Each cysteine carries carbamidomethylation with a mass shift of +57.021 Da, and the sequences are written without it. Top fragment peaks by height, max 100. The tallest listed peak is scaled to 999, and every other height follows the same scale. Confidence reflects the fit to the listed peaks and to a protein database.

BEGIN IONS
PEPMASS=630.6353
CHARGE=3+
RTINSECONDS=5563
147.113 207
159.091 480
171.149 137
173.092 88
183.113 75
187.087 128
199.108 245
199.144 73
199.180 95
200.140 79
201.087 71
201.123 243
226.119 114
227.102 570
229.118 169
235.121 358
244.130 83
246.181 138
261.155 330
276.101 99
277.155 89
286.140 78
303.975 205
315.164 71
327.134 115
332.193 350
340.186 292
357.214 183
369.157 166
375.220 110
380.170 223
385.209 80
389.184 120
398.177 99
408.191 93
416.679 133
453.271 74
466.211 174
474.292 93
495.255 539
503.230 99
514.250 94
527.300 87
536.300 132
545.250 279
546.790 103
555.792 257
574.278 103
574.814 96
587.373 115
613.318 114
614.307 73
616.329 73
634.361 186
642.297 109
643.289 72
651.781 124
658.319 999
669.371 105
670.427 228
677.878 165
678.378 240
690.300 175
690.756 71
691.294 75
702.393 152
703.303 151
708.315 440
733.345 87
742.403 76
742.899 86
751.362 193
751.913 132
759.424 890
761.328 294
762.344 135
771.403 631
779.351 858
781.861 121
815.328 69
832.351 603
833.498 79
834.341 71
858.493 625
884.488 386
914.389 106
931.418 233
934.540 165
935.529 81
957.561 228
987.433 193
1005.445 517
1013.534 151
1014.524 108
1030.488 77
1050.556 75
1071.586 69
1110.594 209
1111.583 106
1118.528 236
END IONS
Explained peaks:
y1 +K	147.11
y5	642.30
y10 2+	651.78
y11 2+ +L	708.32
y12 2+ +F	781.86
b2 +EV	229.12
a2	201.12
Sequence: EVVFLDFNHFYGM(ox)QK
Match confidence: 80%
Could also be: EVVFLDFNHFYM(ox)GQK [5%]
The peaks leave doubt about the order of one residue pair.
Measured neutral mass: 1888.884 Da
Likely co-fragmented peptide: M(ox)QINAEEVVVGDLVEVK [z=3] - y2 246.18, b2 276.10, y3 375.22, b3 389.18, y4 474.29, b4 503.23, y5 587.37, b6 703.30, y7 759.42, b7 832.35, y8 858.49, b8 931.42, y9 957.56, b9 1030.49

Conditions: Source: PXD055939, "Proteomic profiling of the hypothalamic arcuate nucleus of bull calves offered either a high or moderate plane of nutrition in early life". The sample analysed here came from Bos taurus. The study asks how a high versus moderate plane of nutrition from 2 to 12 weeks of age affects the proteome of the hypothalamic arcuate nucleus in dairy bull calves, in the context of earlier reproductive development. Arcuate nucleus tissue was collected at 12 weeks of age from calves in both diet groups and analysed by label-free proteomics, alongside miRNA and mRNA sequencing. The sample: material: hypothalamic arcuate nucleus. Digest: trypsin. Spectra were recorded on Q Exactive HF using HCD fragmentation.